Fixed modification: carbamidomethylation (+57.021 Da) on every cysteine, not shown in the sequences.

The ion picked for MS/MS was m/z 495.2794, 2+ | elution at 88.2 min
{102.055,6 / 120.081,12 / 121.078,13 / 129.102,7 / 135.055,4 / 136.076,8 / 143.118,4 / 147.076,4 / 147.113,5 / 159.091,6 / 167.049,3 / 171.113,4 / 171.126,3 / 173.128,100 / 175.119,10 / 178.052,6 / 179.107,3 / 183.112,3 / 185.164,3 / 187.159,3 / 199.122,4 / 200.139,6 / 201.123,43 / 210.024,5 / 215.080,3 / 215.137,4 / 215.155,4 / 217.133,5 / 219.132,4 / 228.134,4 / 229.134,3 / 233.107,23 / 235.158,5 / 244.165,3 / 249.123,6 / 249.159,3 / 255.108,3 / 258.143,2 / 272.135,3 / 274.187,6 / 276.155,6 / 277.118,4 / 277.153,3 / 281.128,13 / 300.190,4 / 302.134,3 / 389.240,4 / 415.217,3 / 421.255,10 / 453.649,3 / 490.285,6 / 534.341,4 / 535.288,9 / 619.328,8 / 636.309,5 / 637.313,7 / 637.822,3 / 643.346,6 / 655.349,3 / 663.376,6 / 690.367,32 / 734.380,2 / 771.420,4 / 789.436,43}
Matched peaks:
147.113 → y1
276.155 → y2
389.240 → y3
490.285 → y4
619.328 → y5
690.367 → y6
789.436 → y7
201.123 → b2
300.190 → b3
129.102 → y1-18
258.143 → y2-18
771.420 → y7-18
183.112 → b2-18
173.128 → a2
143.118 → int(VA-28)
171.113 → int(VA)
215.137 → int(TL)
302.134 → int(AET)
415.217 → int(AETL)
102.055 → immonium E
Top hit: SLVAETLEK
Estimated probability: 0.99
Error: +0.2 ppm | Bonds covered: 7 of 8 | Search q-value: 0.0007 | From protein: Probable voltage-gated potassium channel subunit beta (LOC112292766, A9SIQ5) | Organism: Physcomitrium patens | Neutral mass: 988.544 Da | Stretches of unproven order: S1-L2

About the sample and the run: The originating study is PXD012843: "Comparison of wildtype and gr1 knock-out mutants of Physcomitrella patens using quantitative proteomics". Derived from Physcomitrium patens. Sample conditions: material: protonema; treatment: high light; time: 1 h; mixed genotypes: wild type background (plastid roGFP2 sensor line) and gr1 knockout. The protease used was trypsin. Acquisition: HCD on Q Exactive.